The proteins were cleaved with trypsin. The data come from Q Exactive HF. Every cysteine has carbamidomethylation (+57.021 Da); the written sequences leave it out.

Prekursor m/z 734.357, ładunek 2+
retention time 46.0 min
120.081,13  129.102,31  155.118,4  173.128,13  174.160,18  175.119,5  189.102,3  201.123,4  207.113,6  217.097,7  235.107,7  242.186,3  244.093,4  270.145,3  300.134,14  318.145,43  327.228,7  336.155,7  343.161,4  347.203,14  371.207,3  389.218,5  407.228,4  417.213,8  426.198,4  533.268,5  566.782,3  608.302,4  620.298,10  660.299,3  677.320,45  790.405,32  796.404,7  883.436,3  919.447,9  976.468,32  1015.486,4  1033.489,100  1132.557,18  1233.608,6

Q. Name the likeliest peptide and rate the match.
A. FSTVGGELGSADTAR [99%]

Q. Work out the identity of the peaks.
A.
y11 1033.489
y7 677.320
b3-18 318.145
y10 976.468
y8 790.405
y12 1132.557
y3 347.203
immonium F 120.081
int TV-28 173.128
y6 620.298
y9 919.447
b4-18 417.213
b2-18 217.097
b3 336.155
b2 235.107
a2 207.113
y13 1233.608
y5 533.268
y1 175.119
int GGE 244.093
int TV 201.123
y11-18 1015.486
int VGGE 343.161
y13-18(2+) 608.302
b7-18 660.299
y12(2+) 566.782

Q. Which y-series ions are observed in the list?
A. y1, y3, y5, y6, y7, y8, y9, y10, y11, y12 and y13.

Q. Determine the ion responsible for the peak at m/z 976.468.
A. The peak at m/z 976.468 is the ion y10, which here means the last 10 residues (GELGSADTAR), charge 1+.